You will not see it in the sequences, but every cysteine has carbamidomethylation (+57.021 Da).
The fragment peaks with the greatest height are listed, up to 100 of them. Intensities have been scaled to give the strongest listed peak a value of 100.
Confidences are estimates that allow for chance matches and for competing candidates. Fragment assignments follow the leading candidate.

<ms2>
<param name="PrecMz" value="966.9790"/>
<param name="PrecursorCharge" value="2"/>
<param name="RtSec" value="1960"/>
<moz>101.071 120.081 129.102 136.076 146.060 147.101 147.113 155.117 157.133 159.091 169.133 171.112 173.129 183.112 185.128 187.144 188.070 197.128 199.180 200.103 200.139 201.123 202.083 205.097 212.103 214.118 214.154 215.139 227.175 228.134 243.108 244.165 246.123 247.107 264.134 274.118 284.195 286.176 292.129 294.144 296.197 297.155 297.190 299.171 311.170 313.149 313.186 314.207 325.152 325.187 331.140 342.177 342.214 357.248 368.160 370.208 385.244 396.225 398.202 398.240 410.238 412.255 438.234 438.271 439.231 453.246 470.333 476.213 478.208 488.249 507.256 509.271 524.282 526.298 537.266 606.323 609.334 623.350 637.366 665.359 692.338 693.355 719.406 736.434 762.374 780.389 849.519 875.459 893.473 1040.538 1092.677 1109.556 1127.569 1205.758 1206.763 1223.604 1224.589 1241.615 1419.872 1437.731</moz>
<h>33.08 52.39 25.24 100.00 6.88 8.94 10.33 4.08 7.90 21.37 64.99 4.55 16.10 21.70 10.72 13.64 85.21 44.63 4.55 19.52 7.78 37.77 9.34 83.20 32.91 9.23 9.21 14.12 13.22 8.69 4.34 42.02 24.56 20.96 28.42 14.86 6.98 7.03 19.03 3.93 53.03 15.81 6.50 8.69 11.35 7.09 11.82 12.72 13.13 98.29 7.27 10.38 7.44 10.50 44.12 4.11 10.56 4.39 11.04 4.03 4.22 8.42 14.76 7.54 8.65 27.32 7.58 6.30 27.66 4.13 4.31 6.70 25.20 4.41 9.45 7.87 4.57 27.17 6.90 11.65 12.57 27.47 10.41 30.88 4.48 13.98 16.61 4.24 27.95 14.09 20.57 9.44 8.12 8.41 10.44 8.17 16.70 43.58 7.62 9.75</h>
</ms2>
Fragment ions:
immonium Y: 136.076
PVQ internal: 325.187
y1+: 205.097
immonium F: 120.081
y2+: 368.160
b12+: 1241.615
immonium Q: 101.071
b9+: 893.473
y3-H2O+: 478.208
b7+: 693.355
b2-NH3+: 183.112
immonium W: 159.091
b12-NH3+: 1224.589
b9-H2O++: 438.234
b10+: 1040.538
b8+: 780.389
y5+: 692.338
a7+: 665.359
NPV internal: 311.170
SNPV internal: 398.202
b14+: 1437.731
b5+: 537.266
b11-H2O+: 1109.556
NPVQ internal: 439.231
b12-H2O+: 1223.604
b11+: 1127.569
b2+: 200.139
a5+: 509.271
b8-H2O+: 762.374
b9-H2O+: 875.459
PVQY internal: 488.249
Best candidate: KASYSGVSLFSNPVQYW
Est. probability: 0.99
Not ruled out: none in contention
PTMs: none | Molecular formula: C91H129N21O26 | Error: +0.9 ppm | Intensity explained: 42% | Bonds covered: 11 of 16 | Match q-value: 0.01 | Source protein: Decorin (DCN, P07585) | Protein positions: 321-337 | Protein's organism: Homo sapiens | Observed mass: 1931.943 Da | Cleavage: one end was not made by the enzyme

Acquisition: Organism(s): Homo sapiens. Conditions of this sample: material: normal palmar fascia explant tissue; clinical group: normal (carpal tunnel surgery control). The proteins had been digested by trypsin. The experiment used Q Exactive as its mass spectrometer.